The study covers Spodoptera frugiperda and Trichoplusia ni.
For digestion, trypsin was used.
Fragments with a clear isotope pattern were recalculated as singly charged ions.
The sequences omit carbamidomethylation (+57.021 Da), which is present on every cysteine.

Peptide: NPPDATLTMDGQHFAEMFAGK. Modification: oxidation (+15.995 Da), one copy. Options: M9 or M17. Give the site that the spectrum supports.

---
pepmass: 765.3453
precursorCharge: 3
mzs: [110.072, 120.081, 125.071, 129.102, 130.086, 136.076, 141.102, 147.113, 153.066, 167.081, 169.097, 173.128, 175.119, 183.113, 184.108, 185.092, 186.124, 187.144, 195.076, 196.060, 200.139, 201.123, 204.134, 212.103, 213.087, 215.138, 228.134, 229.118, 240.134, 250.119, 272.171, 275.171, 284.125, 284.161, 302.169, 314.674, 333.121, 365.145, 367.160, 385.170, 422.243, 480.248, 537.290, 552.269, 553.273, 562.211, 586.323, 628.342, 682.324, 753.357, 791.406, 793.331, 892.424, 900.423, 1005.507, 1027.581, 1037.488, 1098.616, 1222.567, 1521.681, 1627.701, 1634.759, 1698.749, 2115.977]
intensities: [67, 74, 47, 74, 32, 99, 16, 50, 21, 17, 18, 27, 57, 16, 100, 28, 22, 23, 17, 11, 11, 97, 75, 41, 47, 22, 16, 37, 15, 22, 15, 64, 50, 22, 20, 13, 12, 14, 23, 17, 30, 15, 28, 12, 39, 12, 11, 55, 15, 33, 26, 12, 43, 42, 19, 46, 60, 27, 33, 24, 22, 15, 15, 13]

site: M9 | peptide: NPPDATLTM(ox)DGQHFAEMFAGK. With the modification on M9 there is a fit to y5 at 553.273, y7 at 753.357 and y9 at 1037.488; with it on M17 there is not.

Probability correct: 99%
What each peak is: 147.113 = y1; 204.134 = y2; 275.171 = y3; 422.243 = y4; 553.273 = y5; 682.324 = y6; 753.357 = y7; 900.423 = y8; 1037.488 = y9; 1222.567 = y11; 793.331 = y14(2+); 1698.749 = y15; 212.103 = b2; 129.102 = y1-18; 130.086 = y1-17; 186.124 = y2-18; 1521.681 = y14-64; 1634.759 = y15-64; 2115.977 = y20-64; 195.076 = b2-17; 184.108 = a2; 284.125 = PDA internal; 385.170 = PDAT internal; 110.072 = imm. H; 120.081 = imm. F